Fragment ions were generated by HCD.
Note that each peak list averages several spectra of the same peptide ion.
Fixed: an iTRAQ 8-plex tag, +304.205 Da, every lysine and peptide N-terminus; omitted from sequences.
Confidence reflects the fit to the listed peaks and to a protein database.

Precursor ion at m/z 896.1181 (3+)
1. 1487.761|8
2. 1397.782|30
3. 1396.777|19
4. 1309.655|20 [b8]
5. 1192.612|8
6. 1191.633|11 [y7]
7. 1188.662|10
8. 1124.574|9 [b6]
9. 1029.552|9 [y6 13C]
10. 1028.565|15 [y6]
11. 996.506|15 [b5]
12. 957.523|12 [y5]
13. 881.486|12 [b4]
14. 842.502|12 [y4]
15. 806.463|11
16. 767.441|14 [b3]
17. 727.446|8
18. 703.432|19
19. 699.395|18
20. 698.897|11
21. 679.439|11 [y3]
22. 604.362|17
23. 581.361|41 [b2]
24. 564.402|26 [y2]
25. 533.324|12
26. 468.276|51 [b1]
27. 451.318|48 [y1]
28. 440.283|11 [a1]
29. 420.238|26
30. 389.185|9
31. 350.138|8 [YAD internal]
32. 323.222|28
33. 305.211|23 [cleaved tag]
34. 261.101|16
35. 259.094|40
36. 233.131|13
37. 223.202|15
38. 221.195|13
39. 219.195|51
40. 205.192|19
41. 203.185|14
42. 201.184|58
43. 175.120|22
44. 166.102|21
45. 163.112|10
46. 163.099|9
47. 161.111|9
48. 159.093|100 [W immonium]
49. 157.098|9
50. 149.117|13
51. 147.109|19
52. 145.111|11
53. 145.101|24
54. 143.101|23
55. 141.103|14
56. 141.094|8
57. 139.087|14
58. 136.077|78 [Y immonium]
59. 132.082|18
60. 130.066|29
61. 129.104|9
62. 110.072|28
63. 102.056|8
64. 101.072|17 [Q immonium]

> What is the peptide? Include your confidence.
{"YLWNDQQGWYADYDLK": "99%"}

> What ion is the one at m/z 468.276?
The peak at m/z 468.276 is b1: the first residue (Y), charge 1+.

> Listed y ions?
y1, y2, y3, y4, y5, y6 and y7.

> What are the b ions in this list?
b1, b2, b3, b4, b5, b6 and b8.